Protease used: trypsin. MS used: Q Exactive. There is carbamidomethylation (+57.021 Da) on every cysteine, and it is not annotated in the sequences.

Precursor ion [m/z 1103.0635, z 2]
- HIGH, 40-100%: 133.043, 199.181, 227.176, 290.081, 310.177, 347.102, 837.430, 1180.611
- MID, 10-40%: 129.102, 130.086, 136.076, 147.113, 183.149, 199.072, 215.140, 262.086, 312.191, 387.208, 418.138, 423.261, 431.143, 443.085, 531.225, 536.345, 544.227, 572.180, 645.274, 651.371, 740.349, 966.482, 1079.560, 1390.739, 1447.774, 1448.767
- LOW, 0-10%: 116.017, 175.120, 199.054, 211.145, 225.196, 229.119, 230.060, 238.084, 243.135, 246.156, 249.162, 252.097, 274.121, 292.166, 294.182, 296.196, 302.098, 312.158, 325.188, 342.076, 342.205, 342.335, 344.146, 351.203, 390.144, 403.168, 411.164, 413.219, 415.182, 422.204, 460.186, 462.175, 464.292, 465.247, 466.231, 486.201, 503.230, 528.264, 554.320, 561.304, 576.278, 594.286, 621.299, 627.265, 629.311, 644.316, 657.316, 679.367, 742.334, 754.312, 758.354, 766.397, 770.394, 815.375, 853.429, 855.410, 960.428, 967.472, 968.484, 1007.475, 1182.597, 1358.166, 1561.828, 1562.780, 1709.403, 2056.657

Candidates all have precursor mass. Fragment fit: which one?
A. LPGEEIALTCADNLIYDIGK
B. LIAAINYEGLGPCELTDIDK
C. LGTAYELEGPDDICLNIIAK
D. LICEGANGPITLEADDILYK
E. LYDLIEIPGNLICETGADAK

Answer D: LICEGANGPITLEADDILYK. b and y ions matched to peaks: 3 for A, 2 for B, 2 for C, 18 for D and 1 for E.

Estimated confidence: confident, 99%
Annotation: 129.102: y1-H2O, 130.086: y1-NH3, 133.043: imm. C(cam), 136.076: imm. Y, 147.113: y1, 183.149: int. PI-CO, 199.181: a2, 211.145: int. PI, 215.140: int. IT, 227.176: b2, 229.119: int. DI, 243.135: int. LE, 262.086: int. CE-CO, 274.121: int. IC, 290.081: int. CE, 292.166: y2-H2O, 294.182: int. PIT-H2O, 302.098: int. ADD, 310.177: y2, 312.191: int. PIT, 342.205: int. DIL, 344.146: int. DDI, 347.102: int. CEG, 387.208: b3, 403.168: int. ICE, 415.182: int. ADDI, 418.138: int. CEGA, 423.261: y3, 431.143: int. EADD, 460.186: int. ICEG, 536.345: y4, 554.320: int. PITLE, 644.316: b6, 651.371: y5, 740.349: b7-H2O, 758.354: b7, 766.397: y6, 815.375: b8, 837.430: y7, 966.482: y8, 1079.560: y9, 1180.611: y10, 1390.739: y12, 1447.774: y13, 1561.828: y14